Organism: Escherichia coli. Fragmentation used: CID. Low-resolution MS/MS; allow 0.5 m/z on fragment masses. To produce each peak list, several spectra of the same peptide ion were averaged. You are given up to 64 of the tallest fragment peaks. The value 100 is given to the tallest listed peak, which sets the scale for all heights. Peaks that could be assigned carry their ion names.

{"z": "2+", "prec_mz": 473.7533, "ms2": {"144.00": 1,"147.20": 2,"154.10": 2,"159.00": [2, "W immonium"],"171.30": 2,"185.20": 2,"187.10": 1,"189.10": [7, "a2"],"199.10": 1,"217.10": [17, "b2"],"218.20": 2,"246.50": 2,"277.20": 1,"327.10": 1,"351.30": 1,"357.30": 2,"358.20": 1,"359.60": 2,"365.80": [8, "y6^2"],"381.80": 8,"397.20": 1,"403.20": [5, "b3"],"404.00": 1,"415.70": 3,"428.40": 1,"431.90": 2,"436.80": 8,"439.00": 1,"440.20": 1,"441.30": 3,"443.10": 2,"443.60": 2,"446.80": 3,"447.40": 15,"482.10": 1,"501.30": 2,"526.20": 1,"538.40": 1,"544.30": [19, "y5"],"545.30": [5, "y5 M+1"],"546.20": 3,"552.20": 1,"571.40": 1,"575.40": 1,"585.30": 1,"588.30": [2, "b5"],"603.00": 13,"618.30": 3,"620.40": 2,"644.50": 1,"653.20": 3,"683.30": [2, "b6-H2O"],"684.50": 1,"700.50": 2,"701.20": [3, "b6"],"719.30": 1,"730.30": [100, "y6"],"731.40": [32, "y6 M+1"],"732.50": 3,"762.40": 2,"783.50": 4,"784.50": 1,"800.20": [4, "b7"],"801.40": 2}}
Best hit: SEWANLVK
Estimated probability: 0.98
PTMs: none; Theoretical neutral mass: 945.4920 Da; Matched intensity: 62%; Protein: Soluble lytic murein transglycosylase (slt, P0AGC3); Location: 429-436; Taxon: Escherichia coli; Order not shown by the fragments: S1-E2, A4-N5